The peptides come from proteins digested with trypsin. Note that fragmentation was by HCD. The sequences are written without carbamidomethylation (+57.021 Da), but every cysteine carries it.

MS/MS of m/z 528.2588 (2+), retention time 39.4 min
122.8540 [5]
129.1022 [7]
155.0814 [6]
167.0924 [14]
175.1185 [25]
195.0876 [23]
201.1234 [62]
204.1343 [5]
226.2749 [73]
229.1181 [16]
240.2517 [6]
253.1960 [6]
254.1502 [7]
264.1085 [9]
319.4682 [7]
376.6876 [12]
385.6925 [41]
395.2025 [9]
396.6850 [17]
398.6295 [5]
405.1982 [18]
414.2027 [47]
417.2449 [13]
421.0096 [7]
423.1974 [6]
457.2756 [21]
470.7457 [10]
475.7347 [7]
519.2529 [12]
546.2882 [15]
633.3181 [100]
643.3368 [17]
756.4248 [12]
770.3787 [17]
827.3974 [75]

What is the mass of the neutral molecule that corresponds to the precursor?
Taking the proton mass 1.00728 off the m/z and then multiplying by 2 gives 1054.503 Da.

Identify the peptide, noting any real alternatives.
1. DIGHSEIER (prob. 0.99)

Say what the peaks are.
175.1185 (y1+) | 417.2449 (y3+) | 546.2882 (y4+) | 633.3181 (y5+) | 770.3787 (y6+) | 385.6925 (y6++) | 827.3974 (y7+) | 414.2027 (y7++) | 470.7457 (y8++) | 229.1181 (b2+) | 423.1974 (b4+) | 405.1982 (y7-H2O++) | 201.1234 (a2+) | 395.2025 (a4+) | 519.2529 (prec-H2O++) | 167.0924 (int(GH-CO)) | 195.0876 (int(GH))

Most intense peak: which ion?
Identity of m/z 633.3181: y5+ - the last 5 residues (SEIER), charge 1+.

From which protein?
Uncharacterized protein (CHLRE_05g234637v5, A8JE07, Chlamydomonas reinhardtii), residues 80 to 88.

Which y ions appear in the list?
y1, y3, y4, y5, y6, y7 and y8.

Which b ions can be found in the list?
b2 and b4.